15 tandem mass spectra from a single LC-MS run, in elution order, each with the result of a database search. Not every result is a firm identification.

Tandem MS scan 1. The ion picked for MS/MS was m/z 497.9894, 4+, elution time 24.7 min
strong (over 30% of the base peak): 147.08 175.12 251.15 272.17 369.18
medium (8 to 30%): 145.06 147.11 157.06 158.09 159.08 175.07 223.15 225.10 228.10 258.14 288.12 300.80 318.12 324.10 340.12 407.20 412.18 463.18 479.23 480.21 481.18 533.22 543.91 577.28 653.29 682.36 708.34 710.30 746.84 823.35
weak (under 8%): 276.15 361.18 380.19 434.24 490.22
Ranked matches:
  SSALHSDHAERDQEIHR at M+1 | good
Peak annotations: a2 (147.08); b2-H2O (157.06); y1-NH3 (158.09); b2 (175.07); y1 (175.12); b3-H2O (228.10); int HSD (340.12); int EIH (380.19); y13³⁺ (543.91); y9²⁺ (577.28); y5 (682.36); y12²⁺ (746.84)

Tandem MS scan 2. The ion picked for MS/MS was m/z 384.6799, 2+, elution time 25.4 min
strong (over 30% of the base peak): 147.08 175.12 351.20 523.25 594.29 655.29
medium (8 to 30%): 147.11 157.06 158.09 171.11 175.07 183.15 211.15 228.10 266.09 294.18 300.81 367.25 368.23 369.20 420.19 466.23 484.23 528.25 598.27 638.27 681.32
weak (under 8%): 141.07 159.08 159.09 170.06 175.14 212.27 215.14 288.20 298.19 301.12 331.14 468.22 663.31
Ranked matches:
  SSAGDGFK | firm
Peak annotations: int SA-H2O (141.07); a2 (147.08); y1 (147.11); b2-H2O (157.06); int SA (159.08); b2 (175.07); b3-H2O (228.10); y2 (294.18); int AGDG (301.12); y3 (351.20); y4 (466.23); y5 (523.25); y6 (594.29); y7-H2O (663.31); y7 (681.32)

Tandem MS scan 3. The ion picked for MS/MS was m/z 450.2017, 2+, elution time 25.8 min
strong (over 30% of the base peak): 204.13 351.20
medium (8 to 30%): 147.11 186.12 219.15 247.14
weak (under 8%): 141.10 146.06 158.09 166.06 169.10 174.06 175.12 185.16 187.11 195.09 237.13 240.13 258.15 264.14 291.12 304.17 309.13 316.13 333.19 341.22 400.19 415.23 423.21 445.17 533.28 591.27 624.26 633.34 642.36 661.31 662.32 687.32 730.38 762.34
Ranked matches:
  HGNPW[+31.9898]EK | tentative
Peak annotations: y1 (147.11); b2 (195.09); y2-H2O (258.15); b3-H2O (291.12); b3 (309.13); y4 (591.27); b5 (624.26); y6 (762.34)

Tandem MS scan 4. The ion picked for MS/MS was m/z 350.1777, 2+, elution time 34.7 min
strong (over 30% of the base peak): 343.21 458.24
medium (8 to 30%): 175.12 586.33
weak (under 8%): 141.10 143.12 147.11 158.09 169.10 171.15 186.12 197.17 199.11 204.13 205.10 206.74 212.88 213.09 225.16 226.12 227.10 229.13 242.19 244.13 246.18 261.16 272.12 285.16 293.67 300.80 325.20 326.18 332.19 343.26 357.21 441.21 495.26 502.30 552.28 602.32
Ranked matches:
  FGYAGGK | good
Peak annotations: y1 (147.11); y2-H2O (186.12); y2 (204.13); b2 (205.10); y3-NH3 (244.13); y3 (261.16); y4 (332.19); y5 (495.26); y6 (552.28)

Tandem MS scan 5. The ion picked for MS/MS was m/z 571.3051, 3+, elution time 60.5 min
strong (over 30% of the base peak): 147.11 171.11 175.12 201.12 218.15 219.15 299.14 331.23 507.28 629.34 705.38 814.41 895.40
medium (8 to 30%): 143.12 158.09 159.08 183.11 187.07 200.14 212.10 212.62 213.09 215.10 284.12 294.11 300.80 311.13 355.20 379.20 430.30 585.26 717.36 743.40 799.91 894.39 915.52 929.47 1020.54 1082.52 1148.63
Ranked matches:
  LGETYKD[-18.0106]HENIVIAK | fair
  LGETYKDHE[-18.0106]NIVIAK | speculative
The fragments leave the site open.
Peak annotations, taking the likeliest candidate: a2 (143.12); y1 (147.11); b2 (171.11); y2-H2O (200.14); y2-NH3 (201.12); y2 (218.15); y3 (331.23); y4 (430.30); b10²⁺ (585.26); y14²⁺ (799.91); y9 (1020.54); y10 (1148.63)

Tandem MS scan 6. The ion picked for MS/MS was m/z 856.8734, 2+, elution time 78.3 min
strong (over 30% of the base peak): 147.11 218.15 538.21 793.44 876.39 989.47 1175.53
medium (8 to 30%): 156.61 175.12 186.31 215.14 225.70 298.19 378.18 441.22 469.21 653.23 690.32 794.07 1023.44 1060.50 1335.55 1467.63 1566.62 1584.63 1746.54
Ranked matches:
  [+27.9949]-LRDNYGELADC[+57.0215]C[+57.0215]AK | fair
Peak annotations: y1 (147.11); y2 (218.15); b2 (298.19); y3 (378.18); y4 (538.21); y5 (653.23); b5 (690.32); b7 (876.39); b8 (989.47); y9 (1023.44); b9 (1060.50); b10 (1175.53); b11 (1335.55); b13 (1566.62)

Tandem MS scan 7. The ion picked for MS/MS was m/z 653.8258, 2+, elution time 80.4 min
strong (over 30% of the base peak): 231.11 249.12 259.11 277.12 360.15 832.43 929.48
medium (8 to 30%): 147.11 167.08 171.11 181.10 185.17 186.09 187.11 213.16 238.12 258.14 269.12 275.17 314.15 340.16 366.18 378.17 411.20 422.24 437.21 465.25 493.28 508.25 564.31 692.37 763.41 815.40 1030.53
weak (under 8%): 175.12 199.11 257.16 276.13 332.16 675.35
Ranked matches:
  EFTPS[-18.0106]AQAAFQK | good
Peak annotations: y1 (147.11); int PS[-18.0106] (167.08); int TP-CO (171.11); int TP-H2O (181.10); int TP (199.11); int PS[-18.0106]A (238.12); a2 (249.12); y2-H2O (257.16); y2-NH3 (258.14); b2-H2O (259.11); int S[-18.0106]AQ (269.12); y2 (275.17); int FQ (276.13); b2 (277.12); int S[-18.0106]AQA (340.16); b3-H2O (360.15); int PS[-18.0106]AQ (366.18); b3 (378.17); y3 (422.24); int PS[-18.0106]AQA (437.21); y9²⁺ (465.25); y4 (493.28); int PS[-18.0106]AQAA (508.25); y5 (564.31); y6-NH3 (675.35); y6 (692.37); y7 (763.41); y8-NH3 (815.40); y8 (832.43); y9 (929.48); y10 (1030.53)

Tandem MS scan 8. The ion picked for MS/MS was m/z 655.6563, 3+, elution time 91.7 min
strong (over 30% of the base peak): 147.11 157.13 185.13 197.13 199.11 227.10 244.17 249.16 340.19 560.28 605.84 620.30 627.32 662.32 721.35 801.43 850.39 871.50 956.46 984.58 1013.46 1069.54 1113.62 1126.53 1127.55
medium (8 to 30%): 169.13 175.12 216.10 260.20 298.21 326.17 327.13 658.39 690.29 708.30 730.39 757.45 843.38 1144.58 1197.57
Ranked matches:
  PTNMTYITNQAAVHFEK | good
Peak annotations: y1 (147.11); b2 (199.11); y4 (560.28); b6-H2O (690.29); b6 (708.30); y6 (730.39); y7 (801.43); y10-NH3 (1127.55); y10 (1144.58)

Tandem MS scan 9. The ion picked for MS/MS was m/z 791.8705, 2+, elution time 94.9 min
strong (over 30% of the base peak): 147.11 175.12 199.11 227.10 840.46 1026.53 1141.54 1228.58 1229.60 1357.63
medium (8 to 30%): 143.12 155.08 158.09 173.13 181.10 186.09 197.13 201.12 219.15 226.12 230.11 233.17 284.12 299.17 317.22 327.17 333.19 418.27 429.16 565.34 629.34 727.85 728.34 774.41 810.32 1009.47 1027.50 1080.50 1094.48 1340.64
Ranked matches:
  AGPESDGQ[+0.9840]FQFTGIK | good
Peak annotations: y1 (147.11); b3 (226.12); int GPE (284.12); y3 (317.22); y4 (418.27); int PESD (429.16); y5 (565.34); y13²⁺ (727.85); y7 (840.46); y9 (1026.53); y11 (1228.58); y12 (1357.63)

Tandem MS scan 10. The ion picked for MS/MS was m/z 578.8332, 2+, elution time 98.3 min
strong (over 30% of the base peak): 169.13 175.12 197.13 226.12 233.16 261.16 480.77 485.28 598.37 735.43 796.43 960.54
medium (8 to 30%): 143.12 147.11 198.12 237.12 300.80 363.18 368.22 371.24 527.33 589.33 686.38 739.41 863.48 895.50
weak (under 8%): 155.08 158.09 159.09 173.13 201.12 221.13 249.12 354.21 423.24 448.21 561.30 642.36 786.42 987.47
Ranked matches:
  PVPQHLNPVR | firm
Peak annotations: y1-NH3 (158.09); a2 (169.13); y1 (175.12); b2 (197.13); int PQ-CO (198.12); int PQ (226.12); y3-NH3 (354.21); int PQH (363.18); y6²⁺ (368.22); y3 (371.24); y8²⁺ (480.77); y4 (485.28); y5 (598.37); y6 (735.43); b7 (786.42); y7 (863.48); y8 (960.54)

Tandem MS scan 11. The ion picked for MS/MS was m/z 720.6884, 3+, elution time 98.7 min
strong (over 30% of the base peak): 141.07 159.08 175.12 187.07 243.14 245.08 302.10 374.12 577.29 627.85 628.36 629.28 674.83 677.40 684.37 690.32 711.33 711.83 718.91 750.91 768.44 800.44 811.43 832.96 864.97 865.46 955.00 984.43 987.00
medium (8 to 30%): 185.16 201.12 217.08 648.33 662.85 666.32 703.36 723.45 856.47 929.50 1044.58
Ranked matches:
  GEDEEVM[+15.9949]VNNFRPLQPLR at M+1 | firm
Peak annotations: a2 (159.08); y1 (175.12); b2 (187.07); b3 (302.10); int EDE (374.12); y10²⁺ (627.85); y10²⁺ iso1 (628.36); y11²⁺ (677.40); y12-CH4SO²⁺ (718.91); y6 (723.45); y12²⁺ (750.91); y13-CH4SO²⁺ (768.44); y13²⁺ (800.44); y14-CH4SO²⁺ (832.96); y14²⁺ (864.97); y15²⁺ (929.50); y16-CH4SO²⁺ (955.00); y16²⁺ (987.00)

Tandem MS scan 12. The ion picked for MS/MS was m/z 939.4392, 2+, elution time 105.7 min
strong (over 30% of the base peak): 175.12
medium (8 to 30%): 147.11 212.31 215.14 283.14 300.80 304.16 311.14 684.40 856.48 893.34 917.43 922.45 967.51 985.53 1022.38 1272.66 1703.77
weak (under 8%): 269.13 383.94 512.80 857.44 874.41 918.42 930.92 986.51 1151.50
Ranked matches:
  YFAGTMAEETAPAVLER with a sodium ion in place of a proton (+21.982 Da); the site is not settled | tentative
Peak annotations: y1 (175.12); a2 (283.14); y2 (304.16); b2 (311.14); y6 (684.40); y8 (856.48); b8 (893.34); parent-NH3²⁺ (930.92); y9-H2O (967.51); y9 (985.53); b9 (1022.38); b16 (1703.77)

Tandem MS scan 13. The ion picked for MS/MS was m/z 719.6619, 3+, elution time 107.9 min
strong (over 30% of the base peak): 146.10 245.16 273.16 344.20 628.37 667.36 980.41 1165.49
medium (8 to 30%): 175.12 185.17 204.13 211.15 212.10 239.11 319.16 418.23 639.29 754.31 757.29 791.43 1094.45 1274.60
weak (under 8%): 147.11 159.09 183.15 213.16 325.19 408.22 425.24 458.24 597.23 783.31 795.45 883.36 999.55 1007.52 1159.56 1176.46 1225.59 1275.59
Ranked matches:
  HTNEDWVDC[+57.0215]GFKPTFFR at M+1 | firm
Peak annotations: imm W (159.09); y1 (175.12); b2 (239.11); b5 (597.23); y5 (667.36); b6 (783.31); y6 (795.45); y8 (999.55); y9 (1159.56); y10 (1274.60)

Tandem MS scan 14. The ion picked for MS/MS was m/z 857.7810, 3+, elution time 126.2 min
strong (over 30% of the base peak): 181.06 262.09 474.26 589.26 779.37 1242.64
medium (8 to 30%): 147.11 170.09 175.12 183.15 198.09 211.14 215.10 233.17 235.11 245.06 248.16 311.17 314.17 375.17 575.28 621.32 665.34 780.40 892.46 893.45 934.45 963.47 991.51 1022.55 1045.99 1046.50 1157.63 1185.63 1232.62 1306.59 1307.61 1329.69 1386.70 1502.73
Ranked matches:
  SRPPLELSAAYGPPGSVLGFPESSR | good
Peak annotations: y1 (175.12); y5 (575.28); y13²⁺ (665.34); y7 (779.37); y8 (892.46); y9 (991.51); b10 (1022.55); a11 (1157.63); b11 (1185.63); y12 (1232.62); b12 (1242.64); y13 (1329.69); y14 (1386.70)

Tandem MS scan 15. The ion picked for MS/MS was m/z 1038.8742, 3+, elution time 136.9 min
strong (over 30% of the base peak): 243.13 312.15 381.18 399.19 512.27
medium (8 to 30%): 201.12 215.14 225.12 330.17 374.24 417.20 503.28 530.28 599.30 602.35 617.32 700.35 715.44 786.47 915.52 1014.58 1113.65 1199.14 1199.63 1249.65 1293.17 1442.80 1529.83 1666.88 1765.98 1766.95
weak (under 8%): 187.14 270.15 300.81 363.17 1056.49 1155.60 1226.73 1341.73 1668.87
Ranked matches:
  [+27.9949]-TLSSLSTSTDAASVVHSTDLVVEAIVENLK | good
Peak annotations: int LS (201.12); a2 (215.14); b2-H2O (225.12); b2 (243.13); b3-H2O (312.15); b3 (330.17); y3 (374.24); b4-H2O (399.19); b4 (417.20); y4 (503.28); b5-H2O (512.27); b5 (530.28); b6-H2O (599.30); y5 (602.35); b6 (617.32); b7-H2O (700.35); y6 (715.44); y7 (786.47); y8 (915.52); y9 (1014.58); y10 (1113.65); y22²⁺ (1155.60); y23²⁺ (1199.14); y11 (1226.73); y24²⁺ (1249.65); y25²⁺ (1293.17); y13 (1442.80); y14 (1529.83); y15 (1666.88); y16 (1765.98)

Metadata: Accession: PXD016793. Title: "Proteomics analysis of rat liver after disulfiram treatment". In terms of species, the sample is from Rattus norvegicus. Sample details: strain: Sprague-Dawley; material: liver; treatment: disulfiram; dose: 100 mg/kg body weight; medium: standard diet; time: 12 weeks. Proteolysis: trypsin. MS2 spectra: HCD, acquired on Q Exactive.